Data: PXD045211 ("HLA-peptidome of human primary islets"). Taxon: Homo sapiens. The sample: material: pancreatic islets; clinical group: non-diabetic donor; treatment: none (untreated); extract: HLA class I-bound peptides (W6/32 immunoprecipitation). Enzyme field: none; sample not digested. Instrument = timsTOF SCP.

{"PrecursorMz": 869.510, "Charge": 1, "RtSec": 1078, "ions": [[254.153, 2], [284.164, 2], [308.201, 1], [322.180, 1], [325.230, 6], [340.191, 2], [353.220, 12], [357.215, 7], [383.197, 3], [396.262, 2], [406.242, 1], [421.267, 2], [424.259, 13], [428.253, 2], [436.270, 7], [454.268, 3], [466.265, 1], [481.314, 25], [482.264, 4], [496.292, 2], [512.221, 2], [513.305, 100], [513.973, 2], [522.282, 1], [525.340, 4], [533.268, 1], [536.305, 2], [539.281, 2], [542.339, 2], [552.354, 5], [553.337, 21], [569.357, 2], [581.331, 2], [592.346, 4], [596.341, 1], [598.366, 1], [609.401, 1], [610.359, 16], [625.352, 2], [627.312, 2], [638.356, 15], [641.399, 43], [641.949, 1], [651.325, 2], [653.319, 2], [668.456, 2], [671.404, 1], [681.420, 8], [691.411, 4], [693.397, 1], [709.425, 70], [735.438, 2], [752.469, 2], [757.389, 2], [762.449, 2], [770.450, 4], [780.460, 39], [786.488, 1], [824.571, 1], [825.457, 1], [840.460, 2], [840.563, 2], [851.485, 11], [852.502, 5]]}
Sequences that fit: {"VEKPVGVAA": "99%"}
Mods: none | Elemental formula: C39H68N10O12 | Calculated mass: 868.5018 Da | Bonds covered: 8 of 8 | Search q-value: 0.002 | Measured neutral mass: 868.503 Da
Fragment matches: 513.305 [y6] | 641.399 [y7] | 770.450 [y8] | 357.215 [b3] | 454.268 [b4] | 553.337 [b5] | 610.359 [b6] | 709.425 [b7] | 780.460 [b8] | 536.305 [b5-NH3] | 592.346 [b6-H2O] | 691.411 [b7-H2O] | 762.449 [b8-H2O] | 525.340 [a5] | 752.469 [a8] | 254.153 [int PVG] | 325.230 [int KPV] | 353.220 [int PVGV] | 424.259 [int PVGVA]